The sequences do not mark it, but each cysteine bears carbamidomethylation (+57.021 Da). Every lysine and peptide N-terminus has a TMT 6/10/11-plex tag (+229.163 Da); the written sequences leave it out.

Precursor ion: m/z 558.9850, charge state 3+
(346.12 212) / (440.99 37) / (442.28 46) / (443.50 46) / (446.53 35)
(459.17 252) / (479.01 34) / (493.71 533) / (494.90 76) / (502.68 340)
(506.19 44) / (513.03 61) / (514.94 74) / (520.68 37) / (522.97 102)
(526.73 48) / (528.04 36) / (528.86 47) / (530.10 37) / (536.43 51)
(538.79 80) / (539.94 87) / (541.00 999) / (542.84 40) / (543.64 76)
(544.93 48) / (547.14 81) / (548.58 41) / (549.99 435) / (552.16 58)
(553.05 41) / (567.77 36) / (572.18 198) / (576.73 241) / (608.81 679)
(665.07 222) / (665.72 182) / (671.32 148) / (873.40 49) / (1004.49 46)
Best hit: no peptide assigned

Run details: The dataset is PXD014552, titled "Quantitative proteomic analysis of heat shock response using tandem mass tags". Sample source (organism): Saccharomyces cerevisiae. The sample: run type: fraction series; method: TMT 2-plex, multinotch SPS-MS3, Orbitrap Fusion; fraction: fraction 6. The fragment scans are low resolution (about ±0.5 m/z).